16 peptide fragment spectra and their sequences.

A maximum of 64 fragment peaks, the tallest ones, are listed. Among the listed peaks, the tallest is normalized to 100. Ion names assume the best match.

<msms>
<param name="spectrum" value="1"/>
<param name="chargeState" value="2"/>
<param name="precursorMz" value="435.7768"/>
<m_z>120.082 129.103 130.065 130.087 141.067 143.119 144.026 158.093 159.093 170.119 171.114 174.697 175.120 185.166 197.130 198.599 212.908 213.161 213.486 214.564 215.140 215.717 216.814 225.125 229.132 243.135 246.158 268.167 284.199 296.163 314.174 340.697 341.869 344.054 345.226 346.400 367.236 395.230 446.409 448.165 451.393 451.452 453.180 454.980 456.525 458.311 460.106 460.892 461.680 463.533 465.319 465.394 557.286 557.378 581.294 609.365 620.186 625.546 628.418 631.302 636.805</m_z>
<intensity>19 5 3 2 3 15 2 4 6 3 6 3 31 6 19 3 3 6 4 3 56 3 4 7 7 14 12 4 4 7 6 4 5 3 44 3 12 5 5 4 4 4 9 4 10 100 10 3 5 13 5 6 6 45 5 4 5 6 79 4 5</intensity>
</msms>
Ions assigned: 175.120 y1; 246.158 y2; 345.226 y3; 458.311 y4; 557.378 y5; 628.418 y6; 243.135 b2; 314.174 b3; 158.093 y1-NH3; 229.132 y2-NH3; 225.125 b2-H2O; 296.163 b3-H2O; 395.230 b4-H2O; 215.140 a2; 143.119 int AV-CO; 171.114 int AV; 185.166 int VI-CO; 213.161 int VI; 284.199 int LAV
Top hit: ELAVIVAR, secure, 99%
Backbone bonds with an ion: 6 of 7

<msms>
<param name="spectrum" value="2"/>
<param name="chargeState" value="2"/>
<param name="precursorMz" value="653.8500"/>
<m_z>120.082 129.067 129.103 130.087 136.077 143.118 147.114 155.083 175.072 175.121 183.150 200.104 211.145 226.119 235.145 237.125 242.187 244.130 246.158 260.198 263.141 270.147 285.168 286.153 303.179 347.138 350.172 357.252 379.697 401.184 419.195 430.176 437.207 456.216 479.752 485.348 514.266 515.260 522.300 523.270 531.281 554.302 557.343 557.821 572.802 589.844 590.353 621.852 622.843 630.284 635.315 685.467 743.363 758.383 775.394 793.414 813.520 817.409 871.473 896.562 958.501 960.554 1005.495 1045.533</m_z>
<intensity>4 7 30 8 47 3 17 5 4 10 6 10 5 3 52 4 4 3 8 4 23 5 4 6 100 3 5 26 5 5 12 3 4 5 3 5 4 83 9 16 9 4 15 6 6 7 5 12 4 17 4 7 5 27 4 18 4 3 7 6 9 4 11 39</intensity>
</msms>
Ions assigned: 147.114 y1; 260.198 y2; 357.252 y3; 485.348 y4; 685.467 y6; 813.520 y7; 960.554 y8; 554.302 y9++; 129.067 b2; 200.104 b3; 347.138 b4; 129.103 y1-H2O; 130.087 y1-NH3; 242.187 y2-H2O; 896.562 y8-CH4SO; 522.300 y9-CH4SO++; 430.176 b5-CH4SO; 621.852 parent-CH4SO++
Top hit: GAAM[Oxidation]M[Oxidation]QSLKPIK, probable, 90%
Backbone bonds with an ion: 9 of 11

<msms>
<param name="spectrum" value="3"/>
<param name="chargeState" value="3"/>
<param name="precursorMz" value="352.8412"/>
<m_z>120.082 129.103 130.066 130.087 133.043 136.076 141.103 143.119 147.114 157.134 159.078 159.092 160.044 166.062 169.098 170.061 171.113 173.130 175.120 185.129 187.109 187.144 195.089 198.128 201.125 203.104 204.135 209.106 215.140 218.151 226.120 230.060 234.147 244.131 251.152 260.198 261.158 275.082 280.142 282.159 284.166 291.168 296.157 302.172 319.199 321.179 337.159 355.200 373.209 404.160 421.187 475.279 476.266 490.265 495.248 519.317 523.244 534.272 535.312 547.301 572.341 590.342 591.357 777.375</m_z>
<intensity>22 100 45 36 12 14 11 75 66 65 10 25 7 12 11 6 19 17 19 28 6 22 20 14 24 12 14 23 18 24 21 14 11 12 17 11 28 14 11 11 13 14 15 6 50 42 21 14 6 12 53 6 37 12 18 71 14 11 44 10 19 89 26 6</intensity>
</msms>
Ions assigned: 147.114 y1; 261.158 y2; 421.187 y3; 534.272 y4; 777.375 y6; 280.142 b3; 337.159 b4; 523.244 b5; 129.103 y1-H2O; 130.087 y1-NH3; 244.131 y2-NH3; 404.160 y3-NH3; 495.248 a5; 133.043 immonium C(cam); 159.092 immonium W
Top hit: AAHGWLC[Carbamidomethyl]NK, secure, 99%
Backbone bonds with an ion: 6 of 8

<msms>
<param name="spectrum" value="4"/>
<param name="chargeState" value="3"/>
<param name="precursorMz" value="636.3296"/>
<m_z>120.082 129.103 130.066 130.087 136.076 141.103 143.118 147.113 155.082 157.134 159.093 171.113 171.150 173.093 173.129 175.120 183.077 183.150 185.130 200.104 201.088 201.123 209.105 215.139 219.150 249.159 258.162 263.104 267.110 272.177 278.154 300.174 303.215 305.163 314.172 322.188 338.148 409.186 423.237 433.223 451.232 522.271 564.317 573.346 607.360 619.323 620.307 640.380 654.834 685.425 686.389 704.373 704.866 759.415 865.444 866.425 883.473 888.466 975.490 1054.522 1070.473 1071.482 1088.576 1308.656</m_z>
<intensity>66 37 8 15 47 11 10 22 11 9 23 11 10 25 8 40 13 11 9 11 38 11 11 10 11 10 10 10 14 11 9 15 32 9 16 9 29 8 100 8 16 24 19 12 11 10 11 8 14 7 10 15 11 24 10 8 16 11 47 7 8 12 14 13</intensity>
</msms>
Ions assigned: 175.120 y1; 303.215 y2; 759.415 y7; 888.466 y8; 975.490 y9; 1088.576 y10; 1308.656 y12; 654.834 y12++; 704.373 y13++; 201.088 b2; 314.172 b3; 183.077 b2-H2O; 173.093 a2; 136.076 immonium Y; 159.093 immonium W
Top hit: AELWVGYISEGGNIDKR, secure, 99%
Backbone bonds with an ion: 10 of 16

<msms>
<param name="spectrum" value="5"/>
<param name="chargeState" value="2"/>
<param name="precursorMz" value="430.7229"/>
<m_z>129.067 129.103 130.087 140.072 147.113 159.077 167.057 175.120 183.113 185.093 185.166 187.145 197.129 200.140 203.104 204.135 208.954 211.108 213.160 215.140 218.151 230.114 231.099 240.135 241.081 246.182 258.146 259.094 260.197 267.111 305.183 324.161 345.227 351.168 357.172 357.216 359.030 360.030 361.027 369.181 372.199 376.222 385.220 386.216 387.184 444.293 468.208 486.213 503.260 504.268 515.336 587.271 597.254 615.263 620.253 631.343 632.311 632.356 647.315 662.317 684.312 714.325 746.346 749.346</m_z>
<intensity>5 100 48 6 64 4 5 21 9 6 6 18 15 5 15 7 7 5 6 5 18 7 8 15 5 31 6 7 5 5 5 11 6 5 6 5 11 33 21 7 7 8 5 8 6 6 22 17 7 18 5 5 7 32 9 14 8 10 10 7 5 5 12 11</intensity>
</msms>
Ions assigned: 147.113 y1; 246.182 y2; 504.268 y4; 632.356 y5; 357.172 b3; 486.213 b4; 615.263 b5; 714.325 b6; 129.103 y1-H2O; 130.087 y1-NH3; 357.216 y3-H2O; 372.199 y6-H2O++; 468.208 b4-H2O; 597.254 b5-H2O; 387.184 int EKE
Top hit: [Acetyl]-GEKEEVK, secure, 99%
Backbone bonds with an ion: 5 of 6

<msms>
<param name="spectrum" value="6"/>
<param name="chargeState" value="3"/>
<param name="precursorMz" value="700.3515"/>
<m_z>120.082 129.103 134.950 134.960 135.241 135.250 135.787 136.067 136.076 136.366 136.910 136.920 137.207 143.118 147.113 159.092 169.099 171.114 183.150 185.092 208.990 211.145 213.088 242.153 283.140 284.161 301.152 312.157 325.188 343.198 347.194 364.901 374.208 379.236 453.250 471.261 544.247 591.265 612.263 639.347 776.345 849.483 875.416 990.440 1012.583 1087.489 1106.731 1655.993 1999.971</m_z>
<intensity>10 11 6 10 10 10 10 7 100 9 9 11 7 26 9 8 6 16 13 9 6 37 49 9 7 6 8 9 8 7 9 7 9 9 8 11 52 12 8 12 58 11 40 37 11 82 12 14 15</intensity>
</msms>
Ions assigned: 147.113 y1; 347.194 y3; 591.265 y5; 776.345 y7; 875.416 y8; 990.440 y9; 1087.489 y10; 544.247 y10++; 171.114 b2; 242.153 b3; 343.198 b4; 471.261 b5; 639.347 b7; 849.483 b9; 129.103 y1-H2O; 325.188 b4-H2O; 453.250 b5-H2O; 143.118 a2; 169.099 int PA; 183.150 int PL-CO; 185.092 int PD-CO; 211.145 int PL; 213.088 int PD; 283.140 int ATQ-H2O; 301.152 int ATQ; 312.157 int PDV; 374.208 int PLY; 379.236 int PAPL; 612.263 int PDVGQD; 136.076 immonium Y
Top hit: AVATQPAPLYPDVGQDEAEK, secure, 99%
Backbone bonds with an ion: 13 of 19

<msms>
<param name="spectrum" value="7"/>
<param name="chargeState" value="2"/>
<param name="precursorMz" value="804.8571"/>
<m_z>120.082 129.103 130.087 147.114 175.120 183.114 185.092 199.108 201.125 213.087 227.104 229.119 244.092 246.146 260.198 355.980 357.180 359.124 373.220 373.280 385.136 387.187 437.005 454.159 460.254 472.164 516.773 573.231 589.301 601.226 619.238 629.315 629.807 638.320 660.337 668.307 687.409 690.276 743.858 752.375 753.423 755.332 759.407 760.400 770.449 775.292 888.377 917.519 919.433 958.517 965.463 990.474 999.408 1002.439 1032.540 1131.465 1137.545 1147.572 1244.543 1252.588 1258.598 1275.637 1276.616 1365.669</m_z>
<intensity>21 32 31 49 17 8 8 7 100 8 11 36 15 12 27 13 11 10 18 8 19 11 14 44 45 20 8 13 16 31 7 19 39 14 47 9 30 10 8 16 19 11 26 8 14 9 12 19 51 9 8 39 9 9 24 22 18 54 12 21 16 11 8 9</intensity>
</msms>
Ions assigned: 175.120 y1; 373.220 y3; 460.254 y4; 589.301 y5; 660.337 y6; 759.407 y7; 919.433 y8; 990.474 y9; 1137.545 y10; 213.087 b2; 385.136 b4; 472.164 b5; 619.238 b6; 690.276 b7; 454.159 b5-H2O; 601.226 b6-H2O; 1131.465 b11-H2O; 185.092 a2; 387.187 int VAES; 120.082 immonium F
Top hit: [Gln->pyro-Glu]-QTDGSFAC[Carbamidomethyl]VAESPTR, secure, 99%
Backbone bonds with an ion: 11 of 14

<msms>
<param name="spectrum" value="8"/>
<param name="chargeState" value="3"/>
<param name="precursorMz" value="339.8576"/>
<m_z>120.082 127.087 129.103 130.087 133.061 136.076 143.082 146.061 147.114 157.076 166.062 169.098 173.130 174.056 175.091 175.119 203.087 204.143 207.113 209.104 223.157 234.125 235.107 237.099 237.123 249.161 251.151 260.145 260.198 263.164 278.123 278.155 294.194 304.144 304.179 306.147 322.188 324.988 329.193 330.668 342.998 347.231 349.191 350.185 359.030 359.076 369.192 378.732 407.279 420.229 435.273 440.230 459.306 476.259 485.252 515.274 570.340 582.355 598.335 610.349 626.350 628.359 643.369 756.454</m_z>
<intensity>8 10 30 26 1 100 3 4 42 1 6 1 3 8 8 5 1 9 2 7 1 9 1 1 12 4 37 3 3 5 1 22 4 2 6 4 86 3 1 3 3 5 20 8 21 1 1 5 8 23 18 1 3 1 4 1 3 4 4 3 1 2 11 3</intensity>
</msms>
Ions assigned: 147.114 y1; 278.155 y2; 349.191 y3; 420.229 y4; 251.151 b2; 322.188 b3; 435.273 b4; 598.335 b5; 129.103 y1-H2O; 130.087 y1-NH3; 260.145 y2-H2O; 304.179 b3-H2O; 223.157 a2; 294.194 a3; 407.279 a4; 570.340 a5; 143.082 int AA; 175.091 int AM-CO; 203.087 int AM; 207.113 int YA-CO; 209.104 int HA; 235.107 int YA; 306.147 int YAA; 485.252 int HAIY; 136.076 immonium Y
Top hit: IHAIYAAMK, secure, 99%
Backbone bonds with an ion: 7 of 8

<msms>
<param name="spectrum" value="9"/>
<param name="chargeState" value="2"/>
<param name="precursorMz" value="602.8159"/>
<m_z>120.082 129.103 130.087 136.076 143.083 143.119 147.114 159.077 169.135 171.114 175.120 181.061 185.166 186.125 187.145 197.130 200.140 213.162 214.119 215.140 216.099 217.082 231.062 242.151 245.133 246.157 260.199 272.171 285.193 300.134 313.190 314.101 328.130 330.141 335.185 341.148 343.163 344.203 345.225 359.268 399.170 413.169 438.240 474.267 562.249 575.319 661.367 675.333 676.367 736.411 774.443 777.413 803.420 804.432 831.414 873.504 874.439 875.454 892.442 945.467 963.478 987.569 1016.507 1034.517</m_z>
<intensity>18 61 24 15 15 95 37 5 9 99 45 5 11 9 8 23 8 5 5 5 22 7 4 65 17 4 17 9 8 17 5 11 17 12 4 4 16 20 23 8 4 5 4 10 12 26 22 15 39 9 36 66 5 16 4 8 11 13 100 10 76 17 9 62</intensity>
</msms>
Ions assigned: 175.120 y1; 345.225 y3; 474.267 y4; 575.319 y5; 676.367 y6; 777.413 y7; 892.442 y8; 963.478 y9; 1034.517 y10; 171.114 b2; 242.151 b3; 313.190 b4; 874.439 y8-H2O; 945.467 y9-H2O; 1016.507 y10-H2O; 143.119 a2; 285.193 a4; 143.083 int AA; 217.082 int DT
Top hit: GLAADTTTEGLR, secure, 99%
Backbone bonds with an ion: 9 of 11; From protein: UBP1-associated protein 2C (UBA2C, Q9LKA4); Residues: 81-92

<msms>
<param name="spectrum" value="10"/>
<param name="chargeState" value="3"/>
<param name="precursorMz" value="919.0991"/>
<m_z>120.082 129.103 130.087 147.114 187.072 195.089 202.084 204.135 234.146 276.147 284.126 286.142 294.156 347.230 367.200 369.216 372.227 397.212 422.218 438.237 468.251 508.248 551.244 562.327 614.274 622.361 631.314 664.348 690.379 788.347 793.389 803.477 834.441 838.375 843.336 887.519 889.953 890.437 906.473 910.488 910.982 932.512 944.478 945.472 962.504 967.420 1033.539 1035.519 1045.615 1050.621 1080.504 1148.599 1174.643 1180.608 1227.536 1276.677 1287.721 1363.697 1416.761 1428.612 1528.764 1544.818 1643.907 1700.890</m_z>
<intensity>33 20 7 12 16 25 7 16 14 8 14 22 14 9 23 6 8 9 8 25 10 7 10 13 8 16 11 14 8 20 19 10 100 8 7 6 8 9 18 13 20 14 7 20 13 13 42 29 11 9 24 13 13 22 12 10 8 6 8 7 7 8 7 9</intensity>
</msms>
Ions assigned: 147.114 y1; 204.135 y2; 367.200 y3; 438.237 y4; 622.361 y6; 834.441 y8; 962.504 y9; 1033.539 y10; 1180.608 y11; 664.348 y12++; 1528.764 y14; 187.072 b2; 286.142 b3; 838.375 b8; 967.420 b9; 1080.504 b10; 1227.536 b11; 614.274 b11++; 1428.612 b13; 788.347 b14++; 129.103 y1-H2O; 130.087 y1-NH3; 945.472 y9-NH3; 202.084 int SN; 284.126 int PDA; 397.212 int PDAL; 468.251 int PDALA; 631.314 int PDALAY; 120.082 immonium F
Top hit: GEVVSNHDELM[Oxidation]SNFFAQPDALAYGK, secure, 99%
Backbone bonds with an ion: 16 of 24

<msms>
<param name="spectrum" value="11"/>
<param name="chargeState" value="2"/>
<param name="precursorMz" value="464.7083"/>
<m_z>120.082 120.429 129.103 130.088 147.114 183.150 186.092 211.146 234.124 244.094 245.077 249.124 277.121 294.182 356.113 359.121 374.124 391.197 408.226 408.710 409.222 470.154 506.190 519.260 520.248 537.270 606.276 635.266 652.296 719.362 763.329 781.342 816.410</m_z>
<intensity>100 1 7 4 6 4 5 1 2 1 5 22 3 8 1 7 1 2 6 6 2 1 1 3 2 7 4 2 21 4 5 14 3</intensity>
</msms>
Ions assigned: 147.114 y1; 294.182 y2; 408.226 y3; 537.270 y4; 652.296 y5; 781.342 y6; 277.121 b2; 129.103 y1-H2O; 130.088 y1-NH3; 391.197 y3-NH3; 519.260 y4-H2O; 520.248 y4-NH3; 635.266 y5-NH3; 763.329 y6-H2O; 249.124 a2; 244.094 int EN; 245.077 int ED; 356.113 int EDE-H2O; 359.121 int DEN; 374.124 int EDE; 506.190 int DENF; 120.082 immonium F
Top hit: FEDENFK, secure, 99%
Backbone bonds with an ion: 6 of 6; From protein: Peptidyl-prolyl cis-trans isomerase CYP19-3 (CYP19-3, Q38867); Residues: 90-96

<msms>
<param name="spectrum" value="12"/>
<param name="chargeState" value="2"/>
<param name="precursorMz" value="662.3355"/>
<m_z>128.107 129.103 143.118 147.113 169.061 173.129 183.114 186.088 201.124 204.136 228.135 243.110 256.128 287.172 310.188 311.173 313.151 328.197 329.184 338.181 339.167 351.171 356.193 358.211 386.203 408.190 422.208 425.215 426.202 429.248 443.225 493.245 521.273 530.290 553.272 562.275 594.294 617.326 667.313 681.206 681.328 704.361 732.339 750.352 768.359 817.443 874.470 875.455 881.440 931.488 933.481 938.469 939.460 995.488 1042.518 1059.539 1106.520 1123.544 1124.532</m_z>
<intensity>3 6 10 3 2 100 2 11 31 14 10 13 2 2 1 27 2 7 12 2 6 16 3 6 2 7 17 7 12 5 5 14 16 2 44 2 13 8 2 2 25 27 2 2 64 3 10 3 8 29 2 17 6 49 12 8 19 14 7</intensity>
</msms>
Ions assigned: 147.113 y1; 204.136 y2; 351.171 y3; 422.208 y4; 493.245 y5; 594.294 y6; 681.328 y7; 768.359 y8; 881.440 y9; 938.469 y10; 995.488 y11; 1123.544 y12; 562.275 y12++; 201.124 b2; 329.184 b3; 386.203 b4; 443.225 b5; 129.103 y1-H2O; 287.172 y3-CH4SO; 429.248 y5-CH4SO; 617.326 y7-CH4SO; 704.361 y8-CH4SO; 750.352 y8-H2O; 817.443 y9-CH4SO; 874.470 y10-CH4SO; 931.488 y11-CH4SO; 1059.539 y12-CH4SO; 1106.520 y12-NH3; 553.272 y12-H2O++; 183.114 b2-H2O; 311.173 b3-H2O; 425.215 b5-H2O; 426.202 b5-NH3; 173.129 a2; 358.211 a4; 186.088 int QG; 228.135 int VQ; 243.110 int QGG; 356.193 int QGGI
Top hit: TVQGGISSTAAM[Oxidation]GK, secure, 99%
Backbone bonds with an ion: 12 of 13

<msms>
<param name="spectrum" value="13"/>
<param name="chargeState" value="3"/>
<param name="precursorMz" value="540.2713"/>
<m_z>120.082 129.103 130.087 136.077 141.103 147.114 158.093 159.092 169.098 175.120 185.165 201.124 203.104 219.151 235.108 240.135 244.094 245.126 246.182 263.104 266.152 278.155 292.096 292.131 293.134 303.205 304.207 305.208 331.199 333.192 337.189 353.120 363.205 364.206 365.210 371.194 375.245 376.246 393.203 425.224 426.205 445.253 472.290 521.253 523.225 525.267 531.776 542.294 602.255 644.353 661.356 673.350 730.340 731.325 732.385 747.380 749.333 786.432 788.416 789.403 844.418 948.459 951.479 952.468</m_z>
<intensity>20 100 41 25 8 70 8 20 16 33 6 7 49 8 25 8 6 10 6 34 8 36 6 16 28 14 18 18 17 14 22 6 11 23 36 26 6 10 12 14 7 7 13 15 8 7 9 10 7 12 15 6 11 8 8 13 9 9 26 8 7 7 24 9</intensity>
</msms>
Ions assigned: 147.114 y1; 661.356 y6; 732.385 y7; 948.459 y9; 542.294 b5; 129.103 y1-H2O; 130.087 y1-NH3; 201.124 y4-NH3++; 426.205 b4-NH3; 525.267 b5-NH3
Top hit: KAENVEDTADQSAIK, probable, 90%
Backbone bonds with an ion: 5 of 14

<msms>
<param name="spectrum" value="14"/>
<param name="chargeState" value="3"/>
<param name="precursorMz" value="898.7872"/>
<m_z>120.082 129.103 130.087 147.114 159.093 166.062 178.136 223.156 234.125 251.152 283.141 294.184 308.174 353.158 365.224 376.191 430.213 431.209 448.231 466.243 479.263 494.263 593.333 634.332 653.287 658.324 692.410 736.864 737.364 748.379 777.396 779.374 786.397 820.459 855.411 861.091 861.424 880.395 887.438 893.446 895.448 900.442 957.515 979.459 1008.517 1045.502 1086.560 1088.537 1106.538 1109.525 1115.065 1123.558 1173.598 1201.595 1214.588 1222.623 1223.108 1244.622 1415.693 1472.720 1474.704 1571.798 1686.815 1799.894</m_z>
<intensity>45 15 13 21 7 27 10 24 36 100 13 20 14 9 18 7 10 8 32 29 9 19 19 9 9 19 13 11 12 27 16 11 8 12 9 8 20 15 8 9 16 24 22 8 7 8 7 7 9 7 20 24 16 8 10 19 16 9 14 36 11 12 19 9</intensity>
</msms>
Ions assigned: 147.114 y1; 294.184 y2; 365.224 y3; 494.263 y4; 593.333 y5; 692.410 y6; 820.459 y7; 957.515 y8; 479.263 y8++; 1086.560 y9; 1173.598 y10; 1244.622 y11; 1415.693 y13; 1472.720 y14; 736.864 y14++; 1571.798 y15; 786.397 y15++; 1686.815 y16; 1799.894 y17; 900.442 y17++; 1115.065 y21++; 861.091 y25+++; 251.152 b2; 308.174 b3; 466.243 b5; 634.332 b7; 748.379 b8; 895.448 b9; 448.231 b9++; 1008.517 b10; 1123.558 b11; 1222.623 b12; 129.103 y1-H2O; 130.087 y1-NH3; 777.396 y15-H2O++; 1106.538 b11-NH3; 223.156 a2; 283.141 int PAN; 353.158 int HGGT; 376.191 int FLD; 430.213 int PANF; 658.324 int PANFLD; 120.082 immonium F; 737.364 y14++ M+1; 861.424 y25+++ M+1
Top hit: LHGGTPANFLDVGGNASEHQVVEAFK, secure, 99%
Backbone bonds with an ion: 22 of 25

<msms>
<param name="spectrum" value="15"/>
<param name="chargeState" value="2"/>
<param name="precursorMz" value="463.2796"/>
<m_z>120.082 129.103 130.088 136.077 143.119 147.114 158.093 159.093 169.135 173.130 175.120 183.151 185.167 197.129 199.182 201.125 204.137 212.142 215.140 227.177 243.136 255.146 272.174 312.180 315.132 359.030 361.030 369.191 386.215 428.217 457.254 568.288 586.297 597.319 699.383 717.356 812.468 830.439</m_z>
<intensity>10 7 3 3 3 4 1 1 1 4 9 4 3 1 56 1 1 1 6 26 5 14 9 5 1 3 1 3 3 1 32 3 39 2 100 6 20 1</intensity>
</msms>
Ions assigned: 175.120 y1; 272.174 y2; 386.215 y3; 457.254 y4; 586.297 y5; 699.383 y6; 812.468 y7; 227.177 b2; 158.093 y1-NH3; 255.146 y2-NH3; 369.191 y3-NH3; 568.288 y5-H2O; 199.182 a2; 215.140 int LE-CO; 243.136 int LE; 315.132 int EAN; 428.217 int LEAN
Top hit: ILLEANPR, secure, 99%
Backbone bonds with an ion: 7 of 7

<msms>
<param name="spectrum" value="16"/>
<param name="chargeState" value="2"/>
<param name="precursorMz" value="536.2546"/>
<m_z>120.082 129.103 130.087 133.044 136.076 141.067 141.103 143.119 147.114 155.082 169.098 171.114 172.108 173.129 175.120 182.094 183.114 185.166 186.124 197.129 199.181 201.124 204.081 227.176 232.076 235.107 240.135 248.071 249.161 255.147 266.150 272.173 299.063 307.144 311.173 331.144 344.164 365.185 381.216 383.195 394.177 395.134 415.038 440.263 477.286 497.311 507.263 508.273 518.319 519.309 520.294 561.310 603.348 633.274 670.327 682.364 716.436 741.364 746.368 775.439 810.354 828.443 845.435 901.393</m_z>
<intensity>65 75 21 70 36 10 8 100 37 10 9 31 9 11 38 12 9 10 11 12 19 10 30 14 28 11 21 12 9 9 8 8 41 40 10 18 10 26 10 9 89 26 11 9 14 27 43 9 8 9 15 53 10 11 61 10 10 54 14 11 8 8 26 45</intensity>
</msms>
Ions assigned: 147.114 y1; 307.144 y2; 394.177 y3; 507.263 y4; 670.327 y5; 741.364 y6; 901.393 y7; 171.114 b2; 331.144 b3; 129.103 y1-H2O; 130.087 y1-NH3; 143.119 a2; 133.044 immonium C(cam); 136.076 immonium Y
Top hit: GLC[Carbamidomethyl]AYISC[Carbamidomethyl]K, secure, 99%
Backbone bonds with an ion: 7 of 8

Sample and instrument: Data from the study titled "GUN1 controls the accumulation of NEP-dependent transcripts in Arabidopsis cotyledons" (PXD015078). Source species: Arabidopsis thaliana. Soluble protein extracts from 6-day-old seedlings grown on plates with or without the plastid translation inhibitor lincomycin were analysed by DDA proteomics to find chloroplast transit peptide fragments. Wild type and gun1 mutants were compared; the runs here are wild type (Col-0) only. The sample was digested using trypsin. Instrument used: Q Exactive.